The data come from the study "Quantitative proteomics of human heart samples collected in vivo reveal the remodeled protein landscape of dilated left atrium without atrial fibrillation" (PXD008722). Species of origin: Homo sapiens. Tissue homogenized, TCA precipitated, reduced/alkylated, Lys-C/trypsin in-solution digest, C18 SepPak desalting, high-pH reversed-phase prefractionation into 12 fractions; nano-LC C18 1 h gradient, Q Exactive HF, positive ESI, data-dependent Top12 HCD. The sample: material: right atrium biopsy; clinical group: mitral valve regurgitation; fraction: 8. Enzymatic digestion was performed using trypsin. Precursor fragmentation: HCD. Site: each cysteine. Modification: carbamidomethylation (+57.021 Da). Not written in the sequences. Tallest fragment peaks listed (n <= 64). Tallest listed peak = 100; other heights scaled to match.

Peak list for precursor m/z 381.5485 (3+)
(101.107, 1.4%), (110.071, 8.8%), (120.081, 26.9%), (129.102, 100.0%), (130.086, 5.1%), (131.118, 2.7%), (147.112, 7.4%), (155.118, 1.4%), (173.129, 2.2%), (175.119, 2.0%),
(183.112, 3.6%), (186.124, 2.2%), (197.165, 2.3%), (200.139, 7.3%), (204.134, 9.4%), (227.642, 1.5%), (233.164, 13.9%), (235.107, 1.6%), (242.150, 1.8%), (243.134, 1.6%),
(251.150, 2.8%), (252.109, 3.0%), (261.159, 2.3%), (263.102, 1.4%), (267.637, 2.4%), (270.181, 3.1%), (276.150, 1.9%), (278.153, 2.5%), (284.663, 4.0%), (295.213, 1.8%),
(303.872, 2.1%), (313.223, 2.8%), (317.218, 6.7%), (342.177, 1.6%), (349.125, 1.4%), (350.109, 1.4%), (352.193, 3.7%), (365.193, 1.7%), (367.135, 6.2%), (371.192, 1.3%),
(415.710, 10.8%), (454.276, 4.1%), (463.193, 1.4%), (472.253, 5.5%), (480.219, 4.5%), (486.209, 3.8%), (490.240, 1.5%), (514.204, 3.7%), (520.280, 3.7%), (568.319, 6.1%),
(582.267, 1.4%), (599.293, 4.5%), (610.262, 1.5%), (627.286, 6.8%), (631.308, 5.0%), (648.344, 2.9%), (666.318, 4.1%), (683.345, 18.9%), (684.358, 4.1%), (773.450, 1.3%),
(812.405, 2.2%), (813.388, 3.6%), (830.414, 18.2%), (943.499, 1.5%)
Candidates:
1. AKLFDNHLGK - 0.99
Modified residues: none
Calculated monoisotopic mass: 1141.6244 Da
Precursor error: -0.6 ppm
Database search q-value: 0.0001
From protein: Myosin-7 (MYH7, P12883)
Residues: 550-559
Taxon: Homo sapiens
Precursor neutral mass: 1141.624 Da
Peaks accounted for: y1+ (147.112), y2+ (204.134), y3+ (317.218), y4+ (454.276), y4++ (227.642), y5+ (568.319), y5++ (284.663), y6+ (683.345), y6++ (342.177), y7+ (830.414), y7++ (415.710), y8+ (943.499), y8++ (472.253), b2+ (200.139), b3+ (313.223), y1-H2O+ (129.102), y1-NH3+ (130.086), y2-H2O+ (186.124), y5-NH3++ (276.150), y6-NH3+ (666.318), y7-H2O+ (812.405), y7-NH3+ (813.388), b2-NH3+ (183.112), b3-H2O+ (295.213), internal-LF-CO (233.164), internal-FD-CO (235.107), internal-HL (251.150), internal-NH (252.109), internal-LF (261.159), internal-FD (263.102), internal-NHL (365.193), internal-DNH (367.135), internal-DNHL (480.219), internal-FDNH (514.204), Imm-K (101.107), Imm-H (110.071), Imm-F (120.081)